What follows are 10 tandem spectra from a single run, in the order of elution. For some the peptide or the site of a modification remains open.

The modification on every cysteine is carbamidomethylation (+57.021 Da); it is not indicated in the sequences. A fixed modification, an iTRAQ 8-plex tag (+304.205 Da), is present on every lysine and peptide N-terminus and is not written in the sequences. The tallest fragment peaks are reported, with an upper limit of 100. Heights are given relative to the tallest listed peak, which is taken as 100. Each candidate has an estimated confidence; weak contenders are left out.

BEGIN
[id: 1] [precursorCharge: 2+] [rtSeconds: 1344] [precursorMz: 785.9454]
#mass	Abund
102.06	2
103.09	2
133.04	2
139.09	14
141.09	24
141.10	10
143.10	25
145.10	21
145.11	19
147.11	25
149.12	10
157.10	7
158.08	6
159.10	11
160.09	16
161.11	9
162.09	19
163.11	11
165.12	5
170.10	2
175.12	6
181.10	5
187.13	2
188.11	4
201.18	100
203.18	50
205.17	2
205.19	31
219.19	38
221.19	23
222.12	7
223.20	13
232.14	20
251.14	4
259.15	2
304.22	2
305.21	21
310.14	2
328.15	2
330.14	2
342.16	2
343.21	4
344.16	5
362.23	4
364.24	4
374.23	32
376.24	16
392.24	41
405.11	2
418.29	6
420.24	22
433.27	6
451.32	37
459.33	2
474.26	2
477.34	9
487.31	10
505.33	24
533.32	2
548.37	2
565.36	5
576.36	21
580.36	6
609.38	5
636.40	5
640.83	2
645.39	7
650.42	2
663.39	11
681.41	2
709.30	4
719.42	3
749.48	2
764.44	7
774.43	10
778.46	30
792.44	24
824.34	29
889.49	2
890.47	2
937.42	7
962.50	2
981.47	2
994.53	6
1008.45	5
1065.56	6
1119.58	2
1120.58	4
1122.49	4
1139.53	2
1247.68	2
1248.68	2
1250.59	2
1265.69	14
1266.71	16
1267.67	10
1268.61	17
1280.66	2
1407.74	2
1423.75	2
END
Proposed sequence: SIASEPTEK as its M+1 isotope, probability 99%
Backbone bonds with an ion: 8 of 8
Order taken from the database: none
Peak annotations: 102.06 [imm(E)]; 305.21 [whole tag]; 310.14 [int. EPT-H2O]; 328.15 [int. EPT]; 364.24 [a1]; 392.24 [b1]; 451.32 [y1]; 487.31 [b2-H2O]; 505.33 [b2]; 548.37 [a3]; 576.36 [b3]; 580.36 [y2]; 645.39 [b4-H2O]; 663.39 [b4]; 681.41 [y3]; 764.44 [a5]; 774.43 [b5-H2O]; 778.46 [y4]; 792.44 [b5]; 889.49 [b6]; 890.47 [y5-NH3]; 994.53 [y6]; 1065.56 [y7]; 1119.58 [b8]; 1120.58 [b8 M+1]

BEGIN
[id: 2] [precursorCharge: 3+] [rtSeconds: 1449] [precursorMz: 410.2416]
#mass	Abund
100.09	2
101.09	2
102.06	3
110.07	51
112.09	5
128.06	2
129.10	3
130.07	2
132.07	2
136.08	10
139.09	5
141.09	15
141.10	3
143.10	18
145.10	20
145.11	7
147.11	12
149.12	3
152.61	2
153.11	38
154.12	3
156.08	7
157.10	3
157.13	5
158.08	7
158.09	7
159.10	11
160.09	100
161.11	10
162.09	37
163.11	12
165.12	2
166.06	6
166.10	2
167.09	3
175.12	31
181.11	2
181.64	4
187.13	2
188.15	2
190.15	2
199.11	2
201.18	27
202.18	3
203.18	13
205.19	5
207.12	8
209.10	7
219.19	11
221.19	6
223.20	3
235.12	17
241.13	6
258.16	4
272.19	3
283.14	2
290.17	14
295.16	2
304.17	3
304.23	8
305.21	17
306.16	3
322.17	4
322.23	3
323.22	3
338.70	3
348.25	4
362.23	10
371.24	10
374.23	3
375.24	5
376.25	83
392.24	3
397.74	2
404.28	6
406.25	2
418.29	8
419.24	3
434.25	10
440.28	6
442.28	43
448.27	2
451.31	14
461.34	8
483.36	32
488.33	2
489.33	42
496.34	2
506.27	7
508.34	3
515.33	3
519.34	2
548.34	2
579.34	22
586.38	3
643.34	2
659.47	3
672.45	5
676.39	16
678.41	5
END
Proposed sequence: ALPHAIM(+15.99)R, probability 98%
Mass error: -2.8 ppm
Backbone bonds with an ion: 6 of 7
Order taken from the database: I6-M7
Peak annotations: 110.07 [imm(H)]; 112.09 [imm(R-NH3)]; 158.09 [y1-NH3]; 175.12 [y1]; 258.16 [y2-CH4SO]; 290.17 [y5-CH4SO²⁺]; 305.21 [whole tag]; 306.16 [int. PHA]; 322.17 [y5²⁺]; 348.25 [a1]; 362.23 [b4²⁺]; 371.24 [y3-CH4SO]; 376.25 [b1]; 397.74 [b5²⁺]; 442.28 [y4-CH4SO]; 461.34 [a2]; 489.33 [b2]; 506.27 [y4]; 579.34 [y5-CH4SO]; 586.38 [b3]; 643.34 [y5]; 676.39 [y6-CH4SO]

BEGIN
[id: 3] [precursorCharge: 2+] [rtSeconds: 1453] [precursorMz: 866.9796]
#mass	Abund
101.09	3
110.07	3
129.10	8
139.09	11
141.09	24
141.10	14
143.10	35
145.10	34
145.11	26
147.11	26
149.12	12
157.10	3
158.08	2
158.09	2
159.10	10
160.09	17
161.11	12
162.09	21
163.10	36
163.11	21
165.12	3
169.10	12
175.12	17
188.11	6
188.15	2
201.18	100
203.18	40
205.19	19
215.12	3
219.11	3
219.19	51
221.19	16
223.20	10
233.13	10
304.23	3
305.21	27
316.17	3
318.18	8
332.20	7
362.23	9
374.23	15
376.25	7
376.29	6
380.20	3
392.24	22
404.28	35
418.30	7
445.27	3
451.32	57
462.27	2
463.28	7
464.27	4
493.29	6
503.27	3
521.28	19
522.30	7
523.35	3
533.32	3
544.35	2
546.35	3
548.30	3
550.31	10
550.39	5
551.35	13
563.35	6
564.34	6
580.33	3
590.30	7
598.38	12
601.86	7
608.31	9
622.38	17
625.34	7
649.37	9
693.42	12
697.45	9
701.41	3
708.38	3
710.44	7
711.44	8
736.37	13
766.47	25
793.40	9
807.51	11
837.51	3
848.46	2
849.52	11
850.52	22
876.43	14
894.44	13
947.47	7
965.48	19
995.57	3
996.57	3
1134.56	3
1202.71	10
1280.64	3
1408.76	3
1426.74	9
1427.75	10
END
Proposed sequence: SESQGTAPAFK as its M+2 isotope, probability 99%
Backbone bonds with an ion: 9 of 10
Order taken from the database: P8-A9
Peak annotations: 305.21 [whole tag]; 316.17 [int. PAF]; 392.24 [b1]; 451.32 [y1]; 493.29 [a2]; 503.27 [b2-H2O]; 521.28 [b2]; 580.33 [a3]; 590.30 [b3-H2O]; 598.38 [y2]; 608.31 [b3]; 708.38 [a4]; 736.37 [b4]; 766.47 [y4]; 793.40 [b5]; 837.51 [y5]; 876.43 [b6-H2O]; 894.44 [b6]; 947.47 [b7-H2O]; 965.48 [b7]; 995.57 [y7]; 996.57 [y7 M+1]; 1280.64 [b10]

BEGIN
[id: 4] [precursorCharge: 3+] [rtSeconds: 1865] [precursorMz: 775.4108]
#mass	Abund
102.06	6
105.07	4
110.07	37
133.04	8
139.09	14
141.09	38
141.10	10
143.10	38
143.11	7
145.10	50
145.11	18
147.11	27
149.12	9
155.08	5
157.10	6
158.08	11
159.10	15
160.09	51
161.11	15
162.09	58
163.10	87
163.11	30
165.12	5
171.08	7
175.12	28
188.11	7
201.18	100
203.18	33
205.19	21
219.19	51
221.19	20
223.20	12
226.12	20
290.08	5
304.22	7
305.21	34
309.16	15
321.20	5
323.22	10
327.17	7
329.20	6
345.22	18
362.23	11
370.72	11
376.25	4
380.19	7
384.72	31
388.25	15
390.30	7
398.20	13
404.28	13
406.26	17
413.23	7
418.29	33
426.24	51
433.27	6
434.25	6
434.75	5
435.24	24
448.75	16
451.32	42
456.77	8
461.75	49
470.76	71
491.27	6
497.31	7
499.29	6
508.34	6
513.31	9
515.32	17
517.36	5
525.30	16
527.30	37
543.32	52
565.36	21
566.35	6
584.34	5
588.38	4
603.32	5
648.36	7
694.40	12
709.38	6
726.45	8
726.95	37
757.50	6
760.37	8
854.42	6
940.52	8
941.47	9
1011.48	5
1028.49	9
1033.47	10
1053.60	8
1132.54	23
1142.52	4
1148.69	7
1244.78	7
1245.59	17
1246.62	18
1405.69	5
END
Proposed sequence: THPQTALLESSCENK as its M+1 isotope, probability 99%
Backbone bonds with an ion: 11 of 14
Order taken from the database: P3-Q4, L8-E9
Peak annotations: 102.06 [imm(E)]; 110.07 [imm(H)]; 133.04 [imm(C(cam))]; 305.21 [whole tag]; 309.16 [int. PQT-H2O]; 327.17 [int. PQT]; 384.72 [b4²⁺]; 398.20 [int. PQTA]; 406.26 [b1]; 426.24 [b5-H2O²⁺]; 435.24 [b5²⁺]; 451.32 [y1]; 461.75 [b6-H2O²⁺]; 470.76 [b6²⁺]; 515.32 [a2]; 525.30 [b2-H2O]; 527.30 [b7²⁺]; 543.32 [b2]; 565.36 [y2]; 648.36 [b9²⁺]; 694.40 [y3]; 854.42 [y4]; 940.52 [b6]; 1028.49 [y6]; 1053.60 [b7]

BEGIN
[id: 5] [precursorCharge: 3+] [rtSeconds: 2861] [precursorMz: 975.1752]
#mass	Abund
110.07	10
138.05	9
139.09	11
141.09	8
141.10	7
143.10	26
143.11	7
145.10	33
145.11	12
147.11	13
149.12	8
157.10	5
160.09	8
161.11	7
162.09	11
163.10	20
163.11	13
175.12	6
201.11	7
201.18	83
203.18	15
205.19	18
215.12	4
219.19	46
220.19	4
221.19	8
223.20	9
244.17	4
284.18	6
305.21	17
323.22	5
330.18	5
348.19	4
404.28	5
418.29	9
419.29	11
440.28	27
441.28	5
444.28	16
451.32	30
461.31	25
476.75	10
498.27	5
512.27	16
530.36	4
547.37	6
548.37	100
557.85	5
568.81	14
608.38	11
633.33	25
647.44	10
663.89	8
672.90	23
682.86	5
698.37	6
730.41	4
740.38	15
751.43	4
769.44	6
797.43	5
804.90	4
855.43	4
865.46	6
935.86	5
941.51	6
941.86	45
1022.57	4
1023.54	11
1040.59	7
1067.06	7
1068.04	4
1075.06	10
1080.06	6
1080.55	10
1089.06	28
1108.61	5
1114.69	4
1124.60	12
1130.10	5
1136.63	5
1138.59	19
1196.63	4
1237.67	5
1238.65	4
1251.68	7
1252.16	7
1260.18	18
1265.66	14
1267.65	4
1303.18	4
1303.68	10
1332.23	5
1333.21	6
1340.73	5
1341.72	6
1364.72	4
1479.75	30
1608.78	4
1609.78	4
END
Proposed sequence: not identified

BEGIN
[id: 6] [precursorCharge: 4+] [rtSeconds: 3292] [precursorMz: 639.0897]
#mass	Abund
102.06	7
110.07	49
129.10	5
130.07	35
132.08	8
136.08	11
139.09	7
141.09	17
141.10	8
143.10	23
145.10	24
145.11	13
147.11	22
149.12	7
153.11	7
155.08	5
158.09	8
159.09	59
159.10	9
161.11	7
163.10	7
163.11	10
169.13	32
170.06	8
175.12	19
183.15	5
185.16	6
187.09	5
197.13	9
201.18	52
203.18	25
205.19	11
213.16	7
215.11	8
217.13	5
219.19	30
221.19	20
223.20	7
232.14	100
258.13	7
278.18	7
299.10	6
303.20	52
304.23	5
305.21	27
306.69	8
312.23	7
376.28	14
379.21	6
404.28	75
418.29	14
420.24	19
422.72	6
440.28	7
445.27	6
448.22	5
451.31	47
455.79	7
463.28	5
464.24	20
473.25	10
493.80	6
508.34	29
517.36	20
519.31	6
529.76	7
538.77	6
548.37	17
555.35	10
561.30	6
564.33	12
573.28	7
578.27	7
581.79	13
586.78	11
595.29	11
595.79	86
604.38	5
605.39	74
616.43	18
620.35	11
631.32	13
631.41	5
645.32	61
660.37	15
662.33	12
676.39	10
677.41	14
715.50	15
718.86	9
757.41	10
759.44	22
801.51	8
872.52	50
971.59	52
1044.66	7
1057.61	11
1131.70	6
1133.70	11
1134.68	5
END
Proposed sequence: DVTHSTMNVFWEPVPGK as its M+1 isotope, probability 99%
Backbone bonds with an ion: 14 of 16
Order taken from the database: W11-E12, P13-V14
Peak annotations: 102.06 [imm(E)]; 110.07 [imm(H)]; 159.09 [imm(W)]; 303.20 [y3²⁺]; 305.21 [whole tag]; 379.21 [b4²⁺]; 420.24 [b1]; 422.72 [b5²⁺]; 451.31 [y1]; 464.24 [b6-H2O²⁺]; 473.25 [b6²⁺]; 508.34 [y2]; 519.31 [b2]; 529.76 [b7-H2O²⁺]; 538.77 [b7²⁺]; 586.78 [b8-H2O²⁺]; 595.79 [b8²⁺]; 605.39 [y3]; 620.35 [b3]; 645.32 [b9²⁺]; 718.86 [b10²⁺]; 757.41 [b4]; 801.51 [y5]

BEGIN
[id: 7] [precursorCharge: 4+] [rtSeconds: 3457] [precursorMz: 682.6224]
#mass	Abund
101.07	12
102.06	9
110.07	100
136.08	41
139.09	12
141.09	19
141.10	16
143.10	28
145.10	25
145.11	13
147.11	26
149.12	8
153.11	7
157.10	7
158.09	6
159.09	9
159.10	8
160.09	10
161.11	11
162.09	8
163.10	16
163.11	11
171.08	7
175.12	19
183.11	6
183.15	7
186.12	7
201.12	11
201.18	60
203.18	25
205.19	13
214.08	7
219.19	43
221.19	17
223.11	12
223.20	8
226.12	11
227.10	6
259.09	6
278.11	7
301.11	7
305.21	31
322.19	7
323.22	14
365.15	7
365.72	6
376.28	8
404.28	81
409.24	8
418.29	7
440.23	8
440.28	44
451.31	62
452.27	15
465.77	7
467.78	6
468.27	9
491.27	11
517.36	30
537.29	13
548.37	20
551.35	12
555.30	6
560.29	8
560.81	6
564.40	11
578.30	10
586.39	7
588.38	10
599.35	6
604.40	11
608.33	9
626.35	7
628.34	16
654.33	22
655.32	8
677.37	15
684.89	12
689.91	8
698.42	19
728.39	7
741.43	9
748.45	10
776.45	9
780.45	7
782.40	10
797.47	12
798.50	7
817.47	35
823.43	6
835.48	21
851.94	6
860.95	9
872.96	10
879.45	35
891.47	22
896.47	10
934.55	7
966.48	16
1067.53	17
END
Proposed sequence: VFFVHEGYQGLVDGGDHIK as its M+2 isotope, probability 98%
Backbone bonds with an ion: 9 of 18
Order taken from the database: E6-G7, Y8-D13, G14-H17
Peak annotations: 101.07 [imm(Q)]; 102.06 [imm(E)]; 110.07 [imm(H)]; 136.08 [imm(Y)]; 376.28 [a1]; 404.28 [b1]; 451.31 [y1]; 465.77 [y6²⁺]; 467.78 [b5²⁺]; 551.35 [b2]; 560.81 [b7²⁺]; 564.40 [y2]; 698.42 [b3]; 797.47 [b4]; 823.43 [y13-NH3²⁺]; 896.47 [y14²⁺]; 934.55 [b5]

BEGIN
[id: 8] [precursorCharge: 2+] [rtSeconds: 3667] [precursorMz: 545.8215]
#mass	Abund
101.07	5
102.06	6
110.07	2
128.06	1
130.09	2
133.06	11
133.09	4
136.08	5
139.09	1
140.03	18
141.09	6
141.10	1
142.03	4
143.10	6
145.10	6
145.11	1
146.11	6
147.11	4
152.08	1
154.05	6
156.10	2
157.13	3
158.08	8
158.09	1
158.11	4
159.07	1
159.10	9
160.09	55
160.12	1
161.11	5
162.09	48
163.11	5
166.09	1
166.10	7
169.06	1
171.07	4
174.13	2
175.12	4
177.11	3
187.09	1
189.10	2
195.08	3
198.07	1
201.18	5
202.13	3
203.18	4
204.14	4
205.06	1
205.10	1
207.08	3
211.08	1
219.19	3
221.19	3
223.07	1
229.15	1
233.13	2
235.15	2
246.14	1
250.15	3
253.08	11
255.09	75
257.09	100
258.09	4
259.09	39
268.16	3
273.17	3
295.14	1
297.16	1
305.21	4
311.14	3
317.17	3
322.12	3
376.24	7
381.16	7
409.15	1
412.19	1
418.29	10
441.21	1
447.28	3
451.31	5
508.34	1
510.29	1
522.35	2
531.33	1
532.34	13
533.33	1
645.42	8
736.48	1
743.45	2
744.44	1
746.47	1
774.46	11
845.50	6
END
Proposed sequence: LNLEAIN, probability 55%
Peak annotations: 102.06 [imm(E)]; 133.06 [y1]; 246.14 [y2]; 305.21 [whole tag]; 418.29 [b1]; 532.34 [b2]; 645.42 [b3]; 774.46 [b4]; 845.50 [b5]

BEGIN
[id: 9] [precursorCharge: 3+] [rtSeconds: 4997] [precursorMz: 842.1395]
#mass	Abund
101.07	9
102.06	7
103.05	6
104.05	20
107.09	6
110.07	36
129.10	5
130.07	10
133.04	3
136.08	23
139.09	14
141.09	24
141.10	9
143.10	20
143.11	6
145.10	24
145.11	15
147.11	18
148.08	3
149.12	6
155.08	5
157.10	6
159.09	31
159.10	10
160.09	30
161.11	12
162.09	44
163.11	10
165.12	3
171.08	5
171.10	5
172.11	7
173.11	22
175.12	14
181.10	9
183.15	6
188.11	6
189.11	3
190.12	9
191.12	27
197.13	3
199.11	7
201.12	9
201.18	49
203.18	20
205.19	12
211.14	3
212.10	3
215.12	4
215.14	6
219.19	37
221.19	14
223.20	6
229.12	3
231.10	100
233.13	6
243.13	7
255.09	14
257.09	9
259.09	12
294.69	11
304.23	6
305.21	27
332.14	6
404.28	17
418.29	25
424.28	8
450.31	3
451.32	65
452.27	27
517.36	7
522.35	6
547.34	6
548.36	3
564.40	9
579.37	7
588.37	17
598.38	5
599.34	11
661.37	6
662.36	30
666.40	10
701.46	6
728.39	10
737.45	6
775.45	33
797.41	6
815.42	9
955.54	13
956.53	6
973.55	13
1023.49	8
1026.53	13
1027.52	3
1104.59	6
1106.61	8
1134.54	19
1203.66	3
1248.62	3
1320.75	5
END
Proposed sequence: IEDLPTMVTLGNSFLHK as its M+1 isotope, probability 99%
Backbone bonds with an ion: 11 of 16
Order taken from the database: P5-T6, T9-L10, G11-F14
Peak annotations: 102.06 [imm(E)]; 104.05 [imm(M)]; 110.07 [imm(H)]; 294.69 [y2²⁺]; 305.21 [whole tag]; 418.29 [b1]; 451.32 [y1]; 547.34 [b2]; 588.37 [y2]; 662.36 [b3]; 701.46 [y3]; 775.45 [b4]; 955.54 [b6-H2O]; 973.55 [b6]; 1104.59 [b7]; 1106.61 [y7]; 1203.66 [b8]; 1320.75 [y9]

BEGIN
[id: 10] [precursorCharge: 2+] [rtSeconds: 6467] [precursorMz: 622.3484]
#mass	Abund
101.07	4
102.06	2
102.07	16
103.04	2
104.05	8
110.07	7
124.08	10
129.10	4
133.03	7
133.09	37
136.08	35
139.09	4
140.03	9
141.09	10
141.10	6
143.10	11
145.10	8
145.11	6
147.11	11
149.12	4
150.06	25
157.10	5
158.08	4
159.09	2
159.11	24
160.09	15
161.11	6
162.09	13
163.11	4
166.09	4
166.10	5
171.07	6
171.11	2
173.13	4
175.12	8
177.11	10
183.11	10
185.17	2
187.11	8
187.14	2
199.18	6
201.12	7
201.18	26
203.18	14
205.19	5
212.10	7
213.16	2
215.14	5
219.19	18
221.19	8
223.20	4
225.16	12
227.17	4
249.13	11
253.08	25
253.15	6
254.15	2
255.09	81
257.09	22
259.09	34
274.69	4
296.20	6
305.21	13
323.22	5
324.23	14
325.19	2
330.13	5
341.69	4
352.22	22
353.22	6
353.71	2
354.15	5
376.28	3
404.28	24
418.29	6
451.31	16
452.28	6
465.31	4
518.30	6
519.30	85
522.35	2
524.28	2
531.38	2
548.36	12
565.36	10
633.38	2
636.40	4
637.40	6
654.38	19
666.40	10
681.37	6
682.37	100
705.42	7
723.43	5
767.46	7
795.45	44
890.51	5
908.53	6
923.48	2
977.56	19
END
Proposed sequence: VDYILSVM, probability 99%
Mass error: -1.1 ppm
Backbone bonds with an ion: 7 of 7
Order taken from the database: none
Peak annotations: 104.05 [imm(M)]; 136.08 [imm(Y)]; 150.06 [y1]; 249.13 [y2]; 305.21 [whole tag]; 376.28 [a1]; 404.28 [b1]; 519.30 [b2]; 654.38 [a3]; 682.37 [b3]; 767.46 [a4]; 795.45 [b4]; 908.53 [b5]; 977.56 [b6-H2O]

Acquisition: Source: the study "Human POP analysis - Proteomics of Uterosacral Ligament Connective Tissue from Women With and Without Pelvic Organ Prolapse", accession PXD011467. The specimen is from Homo sapiens. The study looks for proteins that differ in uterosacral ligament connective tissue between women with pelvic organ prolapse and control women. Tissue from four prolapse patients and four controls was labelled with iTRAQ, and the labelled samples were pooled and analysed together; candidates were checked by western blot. Experimental condition: material: uterosacral ligament connective tissue. Digest: trypsin. These spectra were measured on Q Exactive.